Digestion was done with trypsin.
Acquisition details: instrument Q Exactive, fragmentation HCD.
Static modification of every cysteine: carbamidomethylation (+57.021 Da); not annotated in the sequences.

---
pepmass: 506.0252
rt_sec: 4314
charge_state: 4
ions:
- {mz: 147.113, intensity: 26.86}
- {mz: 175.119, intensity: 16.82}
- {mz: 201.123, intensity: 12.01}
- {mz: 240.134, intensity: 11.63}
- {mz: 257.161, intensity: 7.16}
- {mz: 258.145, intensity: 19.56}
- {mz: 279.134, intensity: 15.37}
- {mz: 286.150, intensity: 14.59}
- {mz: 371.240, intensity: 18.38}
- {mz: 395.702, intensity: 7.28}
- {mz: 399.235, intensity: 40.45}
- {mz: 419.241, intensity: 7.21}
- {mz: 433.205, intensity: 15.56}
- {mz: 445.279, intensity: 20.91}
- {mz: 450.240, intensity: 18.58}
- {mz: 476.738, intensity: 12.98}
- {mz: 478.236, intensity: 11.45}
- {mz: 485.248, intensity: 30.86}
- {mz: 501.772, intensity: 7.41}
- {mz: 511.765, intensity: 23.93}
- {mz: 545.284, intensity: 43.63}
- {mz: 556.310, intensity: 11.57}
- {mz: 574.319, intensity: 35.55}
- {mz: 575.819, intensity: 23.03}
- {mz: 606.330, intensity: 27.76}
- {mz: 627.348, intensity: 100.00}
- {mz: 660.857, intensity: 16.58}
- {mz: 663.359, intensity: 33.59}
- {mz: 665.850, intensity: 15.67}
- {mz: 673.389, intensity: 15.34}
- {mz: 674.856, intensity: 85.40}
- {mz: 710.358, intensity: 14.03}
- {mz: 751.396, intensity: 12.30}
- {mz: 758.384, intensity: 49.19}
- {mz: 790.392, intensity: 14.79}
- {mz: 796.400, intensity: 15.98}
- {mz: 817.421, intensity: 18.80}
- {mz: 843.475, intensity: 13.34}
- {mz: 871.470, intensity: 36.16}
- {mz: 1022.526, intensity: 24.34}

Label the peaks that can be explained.
147.11 is y1 +K, 445.28 is y4 +GIQ, 574.32 is y5 +E, 673.39 is y6 +V, 1022.53 is y9 +PDH, 511.77 is y9^2, 575.82 is y10^2 +K, 286.15 is b2 +RE, 399.24 is b3 +I, 627.35 is b5 +ID, 758.38 is b6 +M, 871.47 is b7 +I, 606.33 is b10^2 +KPD, 674.86 is b11^2 +H, 450.24 is b11^3, 817.42 is b14^2 +VEG, 545.28 is b14^3, 257.16 is y2-H2O, 258.15 is y2-NH3, 556.31 is y5-H2O, 665.85 is b11-H2O^2, 371.24 is a3, 843.48 is a7, 501.77 is prec-NH3^4

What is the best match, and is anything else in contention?
REIIDMIKPDHVEGIQK [high, 90%]

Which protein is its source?
Kinectin (Ktn1, Q61595), residues 252 to 268.

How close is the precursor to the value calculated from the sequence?
Calculation gives m/z 506.0267, hence an error of -2.9 ppm.

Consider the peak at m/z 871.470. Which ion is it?
At m/z 871.470: b7, corresponding to the first 7 residues (REIIDMI), charge 1+.

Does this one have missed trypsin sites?
Missed cleavages: 1; C-terminal to R1.